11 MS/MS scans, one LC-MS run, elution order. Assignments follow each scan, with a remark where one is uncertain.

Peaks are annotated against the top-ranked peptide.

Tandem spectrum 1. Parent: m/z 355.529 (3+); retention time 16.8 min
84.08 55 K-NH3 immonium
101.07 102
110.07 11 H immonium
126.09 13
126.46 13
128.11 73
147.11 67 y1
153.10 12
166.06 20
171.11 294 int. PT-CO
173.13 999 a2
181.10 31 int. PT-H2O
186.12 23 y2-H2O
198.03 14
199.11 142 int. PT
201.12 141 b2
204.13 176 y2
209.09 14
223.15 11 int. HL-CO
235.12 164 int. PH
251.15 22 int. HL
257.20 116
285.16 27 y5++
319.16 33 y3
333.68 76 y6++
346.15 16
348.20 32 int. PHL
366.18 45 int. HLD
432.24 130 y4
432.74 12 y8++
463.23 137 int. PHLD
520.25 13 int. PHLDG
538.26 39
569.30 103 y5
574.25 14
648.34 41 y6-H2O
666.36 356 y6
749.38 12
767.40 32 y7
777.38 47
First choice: TVPTPHLDGK, 99%
Mods: none
Chemical formula: C47H77N13O15
Calculated mass: 1063.5662 Da
Bond coverage: 8 of 9
Observed mass: 1063.565 Da

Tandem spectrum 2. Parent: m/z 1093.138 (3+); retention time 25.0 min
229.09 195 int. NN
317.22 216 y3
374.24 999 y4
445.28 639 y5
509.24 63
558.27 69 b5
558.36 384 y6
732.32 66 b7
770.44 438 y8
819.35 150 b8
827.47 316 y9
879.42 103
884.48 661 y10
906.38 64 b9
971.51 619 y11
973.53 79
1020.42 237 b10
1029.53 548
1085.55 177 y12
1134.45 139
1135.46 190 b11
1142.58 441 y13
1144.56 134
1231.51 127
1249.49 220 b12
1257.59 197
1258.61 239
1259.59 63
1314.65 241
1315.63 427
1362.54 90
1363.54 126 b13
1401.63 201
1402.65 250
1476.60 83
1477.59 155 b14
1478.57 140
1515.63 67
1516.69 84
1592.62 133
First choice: KNNNSSSSSNN(+0.98)NNNNGNNSGNGNSGGPDLAGLGK as its M+1 isotope, 60% or KNNNSSSSSNNN(+0.98)NNNGNNSGNGNSGGPDLAGLGK as its M+1 isotope, 10% or KNNNSSSSSN(+0.98)NNNNNGNNSGNGNSGGPDLAGLGK as its M+1 isotope, 10% or none of these, 20%
Observed mass: 3276.392 Da (M+1 peak)

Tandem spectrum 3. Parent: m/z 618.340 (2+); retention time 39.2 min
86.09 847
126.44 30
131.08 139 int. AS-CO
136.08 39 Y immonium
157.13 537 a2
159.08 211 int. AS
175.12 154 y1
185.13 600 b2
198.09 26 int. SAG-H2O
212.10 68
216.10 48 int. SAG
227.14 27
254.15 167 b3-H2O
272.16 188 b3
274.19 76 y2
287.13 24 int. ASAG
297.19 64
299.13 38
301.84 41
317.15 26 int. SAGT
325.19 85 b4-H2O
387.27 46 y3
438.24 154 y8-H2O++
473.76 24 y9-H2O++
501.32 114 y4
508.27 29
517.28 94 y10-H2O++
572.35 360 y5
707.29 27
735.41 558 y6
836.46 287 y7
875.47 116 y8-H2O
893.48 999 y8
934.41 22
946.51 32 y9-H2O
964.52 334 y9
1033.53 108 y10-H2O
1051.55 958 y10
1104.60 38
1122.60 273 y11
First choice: IASAGTYANLVR, 99%
Mods: none
Chemical formula: C54H90N16O17
Calculated mass: 1234.6670 Da
Bond coverage: 11 of 11
Observed mass: 1234.665 Da

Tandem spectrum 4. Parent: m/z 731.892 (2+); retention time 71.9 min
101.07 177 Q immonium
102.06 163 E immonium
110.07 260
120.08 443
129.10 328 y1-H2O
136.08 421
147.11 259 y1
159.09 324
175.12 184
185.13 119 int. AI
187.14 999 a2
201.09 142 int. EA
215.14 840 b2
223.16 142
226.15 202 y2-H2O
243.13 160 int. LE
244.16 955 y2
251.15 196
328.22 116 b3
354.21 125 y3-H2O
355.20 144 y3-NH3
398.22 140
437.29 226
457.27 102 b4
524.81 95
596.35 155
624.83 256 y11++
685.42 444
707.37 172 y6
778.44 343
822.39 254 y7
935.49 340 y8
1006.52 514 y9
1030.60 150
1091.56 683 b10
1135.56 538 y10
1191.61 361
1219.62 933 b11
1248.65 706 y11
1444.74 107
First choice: TLLEAIDAIEQPK with a sodium ion in place of a proton (+21.982 Da); the site is not settled, 90%
Observed mass: 1461.769 Da

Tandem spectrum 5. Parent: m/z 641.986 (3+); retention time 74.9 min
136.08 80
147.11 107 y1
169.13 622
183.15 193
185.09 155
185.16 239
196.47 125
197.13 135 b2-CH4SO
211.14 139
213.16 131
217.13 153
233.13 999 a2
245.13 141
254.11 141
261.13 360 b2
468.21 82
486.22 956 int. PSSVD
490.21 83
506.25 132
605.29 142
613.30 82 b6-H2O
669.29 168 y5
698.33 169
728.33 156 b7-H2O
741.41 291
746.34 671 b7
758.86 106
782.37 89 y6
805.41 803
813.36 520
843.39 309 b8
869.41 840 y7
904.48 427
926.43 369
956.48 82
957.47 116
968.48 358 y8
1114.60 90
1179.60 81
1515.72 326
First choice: M(+15.99)LPSSVDPLVSLMM(+31.99)VEK, 60% or M(+15.99)LPSSVDPLVSLM(+31.99)MVEK, 30%
The doubt is over which residue is modified.
Observed mass: 1922.936 Da

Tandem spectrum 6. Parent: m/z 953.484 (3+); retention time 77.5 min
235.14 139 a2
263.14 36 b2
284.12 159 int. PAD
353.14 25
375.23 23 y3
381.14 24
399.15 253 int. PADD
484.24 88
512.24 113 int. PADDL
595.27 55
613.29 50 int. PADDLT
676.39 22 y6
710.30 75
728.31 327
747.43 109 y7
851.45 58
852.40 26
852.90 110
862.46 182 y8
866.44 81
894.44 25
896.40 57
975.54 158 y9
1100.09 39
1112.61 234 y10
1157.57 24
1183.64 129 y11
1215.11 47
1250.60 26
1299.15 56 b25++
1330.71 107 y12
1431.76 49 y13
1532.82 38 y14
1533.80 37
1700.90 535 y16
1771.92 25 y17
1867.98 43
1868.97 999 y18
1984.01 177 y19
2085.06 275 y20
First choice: YVPADDLTDPAPATTFAHLDATTVLSR, 90%
Mods: none
Chemical formula: C127H196N32O43
Calculated mass: 2857.4134 Da
Bond coverage: 17 of 26
Observed mass: 2857.430 Da

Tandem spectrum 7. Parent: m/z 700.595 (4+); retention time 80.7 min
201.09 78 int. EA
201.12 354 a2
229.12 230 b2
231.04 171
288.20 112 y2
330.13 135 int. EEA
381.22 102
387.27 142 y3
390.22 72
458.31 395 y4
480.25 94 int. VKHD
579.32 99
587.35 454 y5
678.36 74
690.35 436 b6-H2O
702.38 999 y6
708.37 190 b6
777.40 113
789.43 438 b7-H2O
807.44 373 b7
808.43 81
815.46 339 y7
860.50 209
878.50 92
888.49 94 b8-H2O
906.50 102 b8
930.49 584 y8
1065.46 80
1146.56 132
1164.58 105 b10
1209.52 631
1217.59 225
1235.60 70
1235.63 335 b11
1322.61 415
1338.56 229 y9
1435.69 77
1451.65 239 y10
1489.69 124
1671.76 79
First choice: EVVKHDVVEEAILC(+305.07)DIDEAVIR, 90%
Mods: glutathionylation on C14
Chemical formula: C118H195N31O43S2
Calculated mass: 2798.3466 Da
Bond coverage: 15 of 21
Observed mass: 2798.351 Da

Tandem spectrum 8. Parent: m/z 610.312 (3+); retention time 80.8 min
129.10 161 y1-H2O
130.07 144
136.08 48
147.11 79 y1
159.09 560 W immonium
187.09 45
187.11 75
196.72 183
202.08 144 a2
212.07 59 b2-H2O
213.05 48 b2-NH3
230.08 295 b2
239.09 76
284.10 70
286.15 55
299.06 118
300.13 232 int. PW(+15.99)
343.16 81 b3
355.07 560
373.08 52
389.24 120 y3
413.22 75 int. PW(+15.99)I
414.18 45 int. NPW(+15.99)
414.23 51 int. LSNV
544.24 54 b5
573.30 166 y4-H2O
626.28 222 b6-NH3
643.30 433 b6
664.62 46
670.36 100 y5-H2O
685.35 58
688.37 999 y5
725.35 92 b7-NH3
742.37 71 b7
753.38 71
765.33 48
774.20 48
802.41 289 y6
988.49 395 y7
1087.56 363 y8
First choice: DNLSNVVVWNPW(+15.99)IEK, 70% or none of these, 30%
Observed mass: 1827.914 Da

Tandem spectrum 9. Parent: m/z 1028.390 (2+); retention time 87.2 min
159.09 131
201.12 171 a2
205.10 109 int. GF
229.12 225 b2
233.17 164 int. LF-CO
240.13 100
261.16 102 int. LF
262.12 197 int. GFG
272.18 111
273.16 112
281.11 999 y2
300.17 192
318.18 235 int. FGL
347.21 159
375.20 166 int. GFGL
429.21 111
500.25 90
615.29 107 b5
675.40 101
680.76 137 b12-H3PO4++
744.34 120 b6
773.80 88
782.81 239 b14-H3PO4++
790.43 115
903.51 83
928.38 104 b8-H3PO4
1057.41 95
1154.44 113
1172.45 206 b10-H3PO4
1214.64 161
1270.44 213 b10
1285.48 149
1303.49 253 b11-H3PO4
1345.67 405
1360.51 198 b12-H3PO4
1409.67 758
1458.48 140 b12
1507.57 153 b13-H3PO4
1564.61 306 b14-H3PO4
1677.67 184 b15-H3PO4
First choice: VEEKEES(+79.97)DEDMGFGLFD, 98%
Mods: phosphorylation on S7
Chemical formula: C84H123N18O38PS
Calculated mass: 2054.7704 Da
Bond coverage: 6 of 16
Observed mass: 2054.765 Da

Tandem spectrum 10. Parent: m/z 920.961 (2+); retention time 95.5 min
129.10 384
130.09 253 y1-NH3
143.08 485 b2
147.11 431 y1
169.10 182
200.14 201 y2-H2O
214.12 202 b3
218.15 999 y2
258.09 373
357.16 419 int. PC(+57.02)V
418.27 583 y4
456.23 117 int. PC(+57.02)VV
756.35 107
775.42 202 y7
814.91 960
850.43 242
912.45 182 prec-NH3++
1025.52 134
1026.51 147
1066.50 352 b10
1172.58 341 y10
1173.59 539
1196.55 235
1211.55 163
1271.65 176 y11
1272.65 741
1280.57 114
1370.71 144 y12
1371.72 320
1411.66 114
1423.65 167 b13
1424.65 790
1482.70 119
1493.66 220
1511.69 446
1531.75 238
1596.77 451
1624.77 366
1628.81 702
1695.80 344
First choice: AAAPC(+57.02)VVFLDELDSIAK and a sodium ion in place of a proton (+21.982 Da), position not fixed by the fragments, 90%
Observed mass: 1839.907 Da

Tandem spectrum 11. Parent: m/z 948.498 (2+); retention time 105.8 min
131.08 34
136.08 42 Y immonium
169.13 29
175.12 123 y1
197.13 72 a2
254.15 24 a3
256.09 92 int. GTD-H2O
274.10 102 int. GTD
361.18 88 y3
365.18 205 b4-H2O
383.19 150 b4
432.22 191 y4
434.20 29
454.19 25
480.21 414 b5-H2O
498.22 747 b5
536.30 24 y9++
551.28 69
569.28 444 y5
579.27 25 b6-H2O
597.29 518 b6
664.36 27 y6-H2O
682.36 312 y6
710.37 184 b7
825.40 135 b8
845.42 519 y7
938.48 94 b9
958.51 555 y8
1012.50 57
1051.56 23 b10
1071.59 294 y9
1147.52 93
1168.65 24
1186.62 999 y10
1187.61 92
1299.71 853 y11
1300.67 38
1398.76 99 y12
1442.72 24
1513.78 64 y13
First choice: (-18.01)-ELGTDVIDILYLHAADR, 75% or none of these, 25%
Observed mass: 1894.981 Da

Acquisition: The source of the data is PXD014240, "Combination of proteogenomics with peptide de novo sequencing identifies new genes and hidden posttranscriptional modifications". Organism(s): Sordaria macrospora. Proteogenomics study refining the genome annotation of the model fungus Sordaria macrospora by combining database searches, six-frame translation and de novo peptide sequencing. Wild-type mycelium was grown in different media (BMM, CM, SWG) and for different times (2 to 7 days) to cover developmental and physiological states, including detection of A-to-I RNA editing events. Experimental condition: strain: R19027 (wild type); genotype: wild type; genome: PRJNA391581; material: mycelium; time: 7 days; medium: BMM liquid medium; method: trypsin digestion, pH 8. Protease for the digest: trypsin.